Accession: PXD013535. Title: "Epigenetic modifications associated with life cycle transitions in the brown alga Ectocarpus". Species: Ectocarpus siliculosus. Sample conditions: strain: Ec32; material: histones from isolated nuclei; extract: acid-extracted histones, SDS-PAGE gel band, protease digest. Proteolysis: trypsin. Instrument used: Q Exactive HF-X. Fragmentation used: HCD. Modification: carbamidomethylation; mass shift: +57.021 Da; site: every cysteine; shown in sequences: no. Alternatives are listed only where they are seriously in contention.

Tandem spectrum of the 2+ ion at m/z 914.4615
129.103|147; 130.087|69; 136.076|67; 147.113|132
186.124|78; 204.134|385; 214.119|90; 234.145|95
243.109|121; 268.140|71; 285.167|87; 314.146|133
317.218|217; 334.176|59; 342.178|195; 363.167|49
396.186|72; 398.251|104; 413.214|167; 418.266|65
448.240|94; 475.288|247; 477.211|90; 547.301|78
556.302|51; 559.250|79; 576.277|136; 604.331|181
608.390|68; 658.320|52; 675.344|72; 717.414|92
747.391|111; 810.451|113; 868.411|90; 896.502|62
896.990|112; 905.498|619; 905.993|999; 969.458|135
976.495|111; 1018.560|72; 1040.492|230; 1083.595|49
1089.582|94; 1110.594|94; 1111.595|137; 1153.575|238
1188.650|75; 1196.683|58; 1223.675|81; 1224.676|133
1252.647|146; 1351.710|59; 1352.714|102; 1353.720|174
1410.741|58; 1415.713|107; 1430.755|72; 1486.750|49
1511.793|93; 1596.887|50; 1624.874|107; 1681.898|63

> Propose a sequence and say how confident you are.
VNQAYVIATSM[+15.9949]SVDVSK
Estimated confidence: 99%
Runners-up: none in contention

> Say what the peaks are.
129.103 y(1)-H2O+, 130.087 y(1)-NH3+, 136.076 imm. Y, 147.113 y(1)+, 186.124 a(2)+, 214.119 b(2)+, 234.145 y(2)+, 314.146 NQA internal, 334.176 AYV internal, 342.178 b(3)+, 363.167 QAY internal, 396.186 b(4)-NH3+, 413.214 b(4)+, 448.240 y(4)+, 477.211 NQAY internal, 559.250 b(5)-NH3+, 576.277 b(5)+, 658.320 b(6)-NH3+, 675.344 b(6)+, 868.411 y(8)+, 969.458 y(9)+, 976.495 y(10)-CH4SO+, 1040.492 y(10)+, 1089.582 y(11)-CH4SO+, 1153.575 y(11)+, 1188.650 y(12)-CH4SO+, 1252.647 y(12)+, 1351.710 y(13)-CH4SO+, 1415.713 y(13)+, 1486.750 y(14)+
Probable second peptide in the scan: QRIPISDNSVIEGTLGK (2+, m/z 914.00): 204.134 y(2)+, 285.167 b(2)+, 317.218 y(3)+, 398.251 b(3)+, 418.266 y(4)+, 475.288 y(5)+, 604.331 y(6)+, 608.390 b(5)+, 717.414 y(7)+, 810.451 b(7)+, 1110.594 b(10)+, 1223.675 b(11)+, 1352.714 b(12)+